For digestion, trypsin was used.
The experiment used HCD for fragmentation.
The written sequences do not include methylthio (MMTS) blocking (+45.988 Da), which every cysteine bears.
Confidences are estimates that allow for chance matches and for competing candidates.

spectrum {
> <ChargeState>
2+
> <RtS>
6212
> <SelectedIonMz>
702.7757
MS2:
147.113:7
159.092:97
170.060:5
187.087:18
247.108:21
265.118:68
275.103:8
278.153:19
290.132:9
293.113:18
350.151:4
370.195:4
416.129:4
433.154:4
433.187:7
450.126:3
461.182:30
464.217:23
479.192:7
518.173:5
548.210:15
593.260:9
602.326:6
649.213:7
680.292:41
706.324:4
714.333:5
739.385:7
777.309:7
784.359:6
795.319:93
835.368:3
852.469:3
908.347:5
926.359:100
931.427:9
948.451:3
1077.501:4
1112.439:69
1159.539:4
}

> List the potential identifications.
EYWMDSEGEMK, 99%

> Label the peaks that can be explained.
147.113 is y_1; 159.092 is W immonium; 265.118 is a_2; 275.103 is b_2-H2O; 278.153 is y_2; 293.113 is b_2; 350.151 is internal YW; 433.154 is internal WMD; 461.182 is b_3-H2O; 464.217 is y_4; 479.192 is b_3; 548.210 is y_9-NH3^2; 593.260 is y_5; 680.292 is y_6; 777.309 is y_7-H2O; 795.319 is y_7; 908.347 is y_8-H2O; 926.359 is y_8; 1112.439 is y_9

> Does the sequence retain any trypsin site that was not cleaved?
No missed cleavages.

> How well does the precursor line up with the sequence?
The m/z should be 702.7760 in theory, so the error is -0.4 ppm.

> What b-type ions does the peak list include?
b2 and b3.

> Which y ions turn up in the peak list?
y1, y2, y4, y5, y6, y7, y8 and y9.